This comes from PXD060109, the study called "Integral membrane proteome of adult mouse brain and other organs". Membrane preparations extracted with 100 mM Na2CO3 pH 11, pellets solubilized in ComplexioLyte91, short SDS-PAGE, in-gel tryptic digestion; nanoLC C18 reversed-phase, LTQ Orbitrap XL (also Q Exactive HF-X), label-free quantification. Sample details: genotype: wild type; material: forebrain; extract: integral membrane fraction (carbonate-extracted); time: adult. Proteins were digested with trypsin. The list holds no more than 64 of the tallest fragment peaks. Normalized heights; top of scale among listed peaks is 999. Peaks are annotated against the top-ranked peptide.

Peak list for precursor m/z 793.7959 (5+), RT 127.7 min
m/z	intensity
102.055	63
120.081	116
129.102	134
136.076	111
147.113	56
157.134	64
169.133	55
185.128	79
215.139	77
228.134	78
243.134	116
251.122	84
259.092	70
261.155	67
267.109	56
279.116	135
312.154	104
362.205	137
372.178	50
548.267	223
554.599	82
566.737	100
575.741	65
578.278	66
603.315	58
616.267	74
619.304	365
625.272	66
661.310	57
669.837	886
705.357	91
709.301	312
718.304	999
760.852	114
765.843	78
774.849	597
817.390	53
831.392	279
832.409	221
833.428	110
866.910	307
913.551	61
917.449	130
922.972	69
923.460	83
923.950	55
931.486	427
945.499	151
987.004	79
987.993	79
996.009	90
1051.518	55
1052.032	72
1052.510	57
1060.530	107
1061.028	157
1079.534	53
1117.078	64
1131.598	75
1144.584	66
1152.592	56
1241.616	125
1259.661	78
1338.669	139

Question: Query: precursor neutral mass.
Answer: Neutral mass: 3963.943 Da; formula: (m/z − 1.00728) × 5.

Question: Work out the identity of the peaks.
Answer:
- 102.055: a1
- 129.102: y1-H2O
- 136.076: imm Y
- 147.113: y1
- 157.134: int(LA-CO)
- 185.128: int(LA)
- 215.139: int(LE-CO)
- 228.134: int(LN)
- 243.134: int(LE)
- 259.092: int(EE)
- 261.155: y3
- 267.109: b2
- 312.154: int(PVD)
- 362.205: y4
- 372.178: int(LEE)
- 548.267: y6
- 554.599: b15^3+
- 566.737: b10-H2O^2+
- 575.741: b10^2+
- 578.278: b16^3+
- 603.315: int(PVDYK)
- 616.267: b11-H2O^2+
- 619.304: y7
- 625.272: b11^2+
- 709.301: b13-H2O^2+
- 718.304: b13^2+
- 765.843: b14-H2O^2+
- 774.849: b14^2+
- 831.392: b15^2+
- 832.409: y9
- 833.428: y16^2+
- 866.910: b16^2+
- 922.972: y18-NH3^2+
- 923.460: b17^2+
- 931.486: y18^2+
- 945.499: y10
- 987.004: y19-H2O^2+
- 996.009: y19^2+
- 1051.518: y20-H2O^2+
- 1060.530: y20^2+
- 1061.028: y20^2+ 13C
- 1117.078: y21^2+
- 1131.598: y12
- 1152.592: y22^2+
- 1259.661: y13

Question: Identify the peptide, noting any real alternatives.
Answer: EHSNEHVTESVADLLALEEPVDYKQSVLNVAGETGGK (almost certain, 99%)

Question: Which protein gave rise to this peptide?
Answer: Sodium-dependent neutral amino acid transporter SLC6A17 (Slc6a17, Q8BJI1), residues 11 to 47.

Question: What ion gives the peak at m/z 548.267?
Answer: m/z 548.267 is due to y6, that is, the last 6 residues (GETGGK), charge 1+.

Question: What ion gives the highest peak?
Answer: Assignment for m/z 718.304: b13^2+, i.e. the first 13 residues (EHSNEHVTESVAD), charge 2+.